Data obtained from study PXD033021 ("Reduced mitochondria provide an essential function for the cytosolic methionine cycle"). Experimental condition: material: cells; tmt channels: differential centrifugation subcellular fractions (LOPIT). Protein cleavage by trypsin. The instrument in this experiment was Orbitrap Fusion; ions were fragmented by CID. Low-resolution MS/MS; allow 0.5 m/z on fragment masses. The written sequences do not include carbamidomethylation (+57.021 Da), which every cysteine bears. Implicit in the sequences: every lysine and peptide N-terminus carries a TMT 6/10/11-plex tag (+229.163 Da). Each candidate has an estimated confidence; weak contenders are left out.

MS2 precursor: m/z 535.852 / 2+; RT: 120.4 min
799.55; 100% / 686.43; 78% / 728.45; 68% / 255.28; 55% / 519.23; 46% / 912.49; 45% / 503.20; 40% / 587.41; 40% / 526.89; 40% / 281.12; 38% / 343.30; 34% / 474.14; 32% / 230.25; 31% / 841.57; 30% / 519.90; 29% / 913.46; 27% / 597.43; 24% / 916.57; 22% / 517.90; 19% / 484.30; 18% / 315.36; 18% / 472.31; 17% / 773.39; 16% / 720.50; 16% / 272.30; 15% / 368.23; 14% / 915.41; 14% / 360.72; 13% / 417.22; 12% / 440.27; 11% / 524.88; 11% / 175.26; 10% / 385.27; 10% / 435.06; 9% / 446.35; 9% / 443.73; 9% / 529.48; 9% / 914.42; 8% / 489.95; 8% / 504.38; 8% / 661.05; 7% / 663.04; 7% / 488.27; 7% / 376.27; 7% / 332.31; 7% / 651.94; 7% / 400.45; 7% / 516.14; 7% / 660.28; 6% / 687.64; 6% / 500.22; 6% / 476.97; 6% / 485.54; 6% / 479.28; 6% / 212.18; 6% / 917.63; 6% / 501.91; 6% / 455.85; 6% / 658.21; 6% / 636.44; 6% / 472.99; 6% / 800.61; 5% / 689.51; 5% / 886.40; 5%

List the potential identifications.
{"LMLVLPR": "99%"}

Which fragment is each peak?
mz,ion
175.26,y1
272.30,y2
315.36,a1
343.30,b1
368.23,y3-NH3
385.27,y3
446.35,a2
484.30,y4
526.89,parent-H2O++
587.41,b3
597.43,y5
686.43,b4
728.45,y6
799.55,b5
800.61,b5 isotope

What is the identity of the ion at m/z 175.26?
The ion y1 accounts for m/z 175.26: the last residue (R), charge 1+.